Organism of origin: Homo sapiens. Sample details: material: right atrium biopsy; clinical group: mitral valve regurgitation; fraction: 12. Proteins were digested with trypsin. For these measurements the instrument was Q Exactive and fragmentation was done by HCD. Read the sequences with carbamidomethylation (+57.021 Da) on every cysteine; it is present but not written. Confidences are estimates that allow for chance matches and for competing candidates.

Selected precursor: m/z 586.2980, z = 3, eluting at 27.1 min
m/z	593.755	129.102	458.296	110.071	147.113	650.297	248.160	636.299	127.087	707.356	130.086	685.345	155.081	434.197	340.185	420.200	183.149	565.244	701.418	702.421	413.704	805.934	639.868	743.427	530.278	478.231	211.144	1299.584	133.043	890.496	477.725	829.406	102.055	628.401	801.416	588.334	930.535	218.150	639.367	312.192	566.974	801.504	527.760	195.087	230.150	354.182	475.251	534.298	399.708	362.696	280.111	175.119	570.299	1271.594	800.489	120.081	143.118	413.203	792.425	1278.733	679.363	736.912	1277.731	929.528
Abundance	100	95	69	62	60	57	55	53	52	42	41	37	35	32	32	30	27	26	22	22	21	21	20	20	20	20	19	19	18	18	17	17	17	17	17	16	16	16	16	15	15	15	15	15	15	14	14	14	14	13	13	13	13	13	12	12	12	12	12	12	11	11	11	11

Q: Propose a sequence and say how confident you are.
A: VANREHCFDGIPITK
Confidence: 99%
Also possible: n/a

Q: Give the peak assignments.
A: b10^2 (593.755), y1-H2O (129.102), y4 (458.296), imm. H (110.071), y1 (147.113), b11^2 (650.297), y2 (248.160), b6 (707.356), y1-NH3 (130.086), b7^2 (434.197), int. IP-CO (183.149), b9^2 (565.244), y7 (743.427), int. IP (211.144), b11 (1299.584), imm. C(cam) (133.043), y8 (890.496), y14^2 (829.406), imm. E (102.055), y6 (628.401), int. PIT (312.192), y2-H2O (230.150), b6^2 (354.182), b5 (570.299), a11 (1271.594), imm. F (120.081), a2 (143.118), a6 (679.363)